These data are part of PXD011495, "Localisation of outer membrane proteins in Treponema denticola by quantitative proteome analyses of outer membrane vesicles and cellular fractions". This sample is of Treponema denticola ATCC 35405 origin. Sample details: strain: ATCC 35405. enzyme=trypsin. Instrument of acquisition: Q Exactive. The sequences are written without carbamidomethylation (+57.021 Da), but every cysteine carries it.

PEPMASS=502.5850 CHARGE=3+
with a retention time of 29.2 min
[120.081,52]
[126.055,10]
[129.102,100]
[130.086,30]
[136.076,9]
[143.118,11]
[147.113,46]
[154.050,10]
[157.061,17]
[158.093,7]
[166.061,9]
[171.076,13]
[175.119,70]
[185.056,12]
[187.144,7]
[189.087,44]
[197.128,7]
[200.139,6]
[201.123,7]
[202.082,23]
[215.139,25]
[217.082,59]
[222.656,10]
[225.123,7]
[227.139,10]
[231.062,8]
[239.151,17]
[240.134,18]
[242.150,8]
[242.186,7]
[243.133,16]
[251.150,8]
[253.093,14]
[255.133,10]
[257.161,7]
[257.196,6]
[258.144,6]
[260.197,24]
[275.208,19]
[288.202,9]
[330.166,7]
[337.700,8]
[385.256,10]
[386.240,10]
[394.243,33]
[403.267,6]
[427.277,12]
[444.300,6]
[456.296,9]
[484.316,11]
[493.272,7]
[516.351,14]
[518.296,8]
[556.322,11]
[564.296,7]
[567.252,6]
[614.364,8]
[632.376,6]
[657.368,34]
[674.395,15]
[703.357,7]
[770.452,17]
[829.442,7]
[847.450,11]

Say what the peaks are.
  147.113 y1
  275.208 y2
  403.267 y3
  516.351 y4
  202.082 b2
  567.252 b5
  129.102 y1-H2O
  130.086 y1-NH3
  257.196 y2-H2O
  385.256 y3-H2O
  386.240 y3-NH3
  185.056 b2-NH3
  120.081 imm. F

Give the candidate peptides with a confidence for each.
{"SNIHDM[Oxidation]EFLQKK": "99%"}

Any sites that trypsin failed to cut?
Missed after K11; count 1.

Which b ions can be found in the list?
b2 and b5.

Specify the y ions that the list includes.
y1, y2, y3 and y4.